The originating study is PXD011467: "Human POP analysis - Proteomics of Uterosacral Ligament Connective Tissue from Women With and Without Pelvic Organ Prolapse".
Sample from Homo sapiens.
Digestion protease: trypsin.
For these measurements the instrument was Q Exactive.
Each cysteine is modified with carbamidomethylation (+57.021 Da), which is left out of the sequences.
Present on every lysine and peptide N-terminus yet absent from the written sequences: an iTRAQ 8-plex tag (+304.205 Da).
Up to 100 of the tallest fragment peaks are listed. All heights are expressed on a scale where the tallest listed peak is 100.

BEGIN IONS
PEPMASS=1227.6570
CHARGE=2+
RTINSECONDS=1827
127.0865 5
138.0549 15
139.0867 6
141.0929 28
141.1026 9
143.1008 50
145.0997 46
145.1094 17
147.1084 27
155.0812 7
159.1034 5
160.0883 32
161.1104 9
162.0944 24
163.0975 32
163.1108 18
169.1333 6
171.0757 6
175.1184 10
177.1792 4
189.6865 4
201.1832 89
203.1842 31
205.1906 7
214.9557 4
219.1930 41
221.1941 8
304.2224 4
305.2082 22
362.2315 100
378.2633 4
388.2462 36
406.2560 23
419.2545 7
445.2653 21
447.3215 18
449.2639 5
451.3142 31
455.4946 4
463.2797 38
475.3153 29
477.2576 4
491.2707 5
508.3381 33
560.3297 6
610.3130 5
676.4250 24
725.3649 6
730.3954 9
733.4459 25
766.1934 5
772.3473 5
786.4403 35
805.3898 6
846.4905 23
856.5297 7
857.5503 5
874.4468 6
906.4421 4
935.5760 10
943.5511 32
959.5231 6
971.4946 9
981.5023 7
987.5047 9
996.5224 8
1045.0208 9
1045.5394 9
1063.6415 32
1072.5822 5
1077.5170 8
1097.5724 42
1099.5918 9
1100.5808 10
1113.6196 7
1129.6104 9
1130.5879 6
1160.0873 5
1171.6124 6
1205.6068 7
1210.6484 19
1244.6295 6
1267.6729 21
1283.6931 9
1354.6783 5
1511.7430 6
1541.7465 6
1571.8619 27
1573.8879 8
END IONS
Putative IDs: {"TGPP[Oxidation]GP[Oxidation]SGISGPP[Oxidation]GPP[Oxidation]GPAGK": "70%"}
Annotated peaks: 451.3142 = y(1), 508.3381 = y(2), 676.4250 = y(4), 733.4459 = y(5), 846.4905 = y(6), 943.5511 = y(7), 1113.6196 = y(9), 1210.6484 = y(10), 1267.6729 = y(11), 996.5224 = y(19) 2+, 406.2560 = b(1), 463.2797 = b(2), 560.3297 = b(3), 730.3954 = b(5), 987.5047 = b(8), 1100.5808 = b(9), 1244.6295 = b(11), 1511.7430 = b(14), 445.2653 = b(2)-H2O, 378.2633 = a(1), 1072.5822 = a(9), 305.2082 = intact tag